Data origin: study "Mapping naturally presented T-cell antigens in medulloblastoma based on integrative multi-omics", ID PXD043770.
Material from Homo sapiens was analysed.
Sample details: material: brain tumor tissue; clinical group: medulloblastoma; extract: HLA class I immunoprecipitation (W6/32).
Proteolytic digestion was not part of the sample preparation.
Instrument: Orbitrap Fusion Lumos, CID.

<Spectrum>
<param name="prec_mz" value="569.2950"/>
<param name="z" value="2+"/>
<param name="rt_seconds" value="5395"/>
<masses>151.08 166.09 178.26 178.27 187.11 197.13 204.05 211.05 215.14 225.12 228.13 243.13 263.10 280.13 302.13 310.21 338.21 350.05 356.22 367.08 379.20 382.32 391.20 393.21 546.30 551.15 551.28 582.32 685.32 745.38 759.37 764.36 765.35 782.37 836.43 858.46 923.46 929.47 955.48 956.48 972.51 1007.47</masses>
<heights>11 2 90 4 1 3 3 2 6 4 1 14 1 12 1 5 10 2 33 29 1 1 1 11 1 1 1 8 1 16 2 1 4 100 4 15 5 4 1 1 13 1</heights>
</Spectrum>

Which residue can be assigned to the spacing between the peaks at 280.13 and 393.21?
Taking the difference yields 113.08, in agreement with leucine or isoleucine (L/I), residue mass 113.08.

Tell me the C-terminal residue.
Residue: phenylalanine (F).

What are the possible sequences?
ELIPEYLNF (high, 99%)

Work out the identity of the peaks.
y6 782.37, b3 356.22, b6 745.38, b7 858.46, b2 243.13, b8 972.51, y2 280.13, y3 393.21, b3-18 338.21, b5 582.32, a2 215.14, y6-17 765.35, b2-18 225.12, y1 166.09, y6-18 764.36, y5 685.32, int(YLN) 391.20, y2-17 263.10, b8-17 955.48, int(LN) 228.13

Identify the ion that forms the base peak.
At m/z 782.37 the ion is y6, which denotes the last 6 residues (PEYLNF), charge 1+.